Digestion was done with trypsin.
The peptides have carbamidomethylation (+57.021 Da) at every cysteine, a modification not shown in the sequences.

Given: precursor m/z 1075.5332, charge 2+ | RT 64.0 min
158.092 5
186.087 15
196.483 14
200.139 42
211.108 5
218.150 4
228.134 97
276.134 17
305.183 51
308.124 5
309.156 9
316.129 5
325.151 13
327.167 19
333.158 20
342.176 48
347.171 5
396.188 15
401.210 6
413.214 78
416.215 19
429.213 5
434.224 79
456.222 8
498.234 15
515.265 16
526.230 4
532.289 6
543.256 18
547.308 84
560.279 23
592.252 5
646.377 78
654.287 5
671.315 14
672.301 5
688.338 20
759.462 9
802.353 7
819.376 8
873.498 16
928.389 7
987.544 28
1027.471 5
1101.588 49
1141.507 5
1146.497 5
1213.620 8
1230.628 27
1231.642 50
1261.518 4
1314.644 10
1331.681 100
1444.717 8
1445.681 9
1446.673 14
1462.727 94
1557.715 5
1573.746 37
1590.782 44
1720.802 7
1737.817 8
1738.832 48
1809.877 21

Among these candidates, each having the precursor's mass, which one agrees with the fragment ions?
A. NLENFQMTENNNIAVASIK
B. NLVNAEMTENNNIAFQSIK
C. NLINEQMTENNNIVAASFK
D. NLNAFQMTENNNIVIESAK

Selected: D, NLNAFQMTENNNIVIESAK. The b and y ions that match come to 1 for A, 1 for B, 2 for C and 19 for D.

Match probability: 99%
Fragment ions:
158.09: int NA-CO
186.09: int NA
200.14: a2
211.11: b2-NH3
218.15: y2
228.13: b2
276.13: int FQ
305.18: y3
325.15: b3-NH3
333.16: int NAF
342.18: b3
347.17: int AFQ
396.19: b4-NH3
413.21: b4
416.22: y4-H2O
434.22: y4
456.22: int NNNI
532.29: a5
543.26: b5-NH3
547.31: y5
560.28: b5
646.38: y6
671.32: b6-NH3
688.34: b6
759.46: y7
802.35: b7-NH3
819.38: b7
873.50: y8
987.54: y9
1101.59: y10
1146.50: b10-NH3
1213.62: y11-NH3
1230.63: y11
1314.64: y12-NH3
1331.68: y12
1444.72: y13-H2O
1445.68: y13-NH3
1446.67: y13-NH3+i
1462.73: y13
1573.75: y14-NH3
1590.78: y14
1720.80: y15-NH3